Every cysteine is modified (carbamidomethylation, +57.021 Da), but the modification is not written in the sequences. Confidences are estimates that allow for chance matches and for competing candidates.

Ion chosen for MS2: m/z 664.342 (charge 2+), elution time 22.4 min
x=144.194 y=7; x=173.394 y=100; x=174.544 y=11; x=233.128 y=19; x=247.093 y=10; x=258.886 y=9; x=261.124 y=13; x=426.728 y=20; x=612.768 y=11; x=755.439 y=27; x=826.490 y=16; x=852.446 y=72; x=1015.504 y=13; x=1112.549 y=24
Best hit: GYGSHAPEIVAAR (60%) / something unlisted (40%)
Observed mass: 1326.669 Da
Peak annotations: y7 755.439 | y8 826.490

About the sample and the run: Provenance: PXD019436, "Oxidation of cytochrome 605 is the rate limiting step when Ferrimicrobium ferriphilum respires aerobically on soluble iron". Species: Ferrimicrobium acidiphilum DSM 19497. Sample conditions: run type: fraction series; strain: DSM 19497; material: cells; fraction: basic reverse phase fraction 06. Digestion of the proteins employed trypsin. Spectra were recorded on Orbitrap Fusion using HCD fragmentation.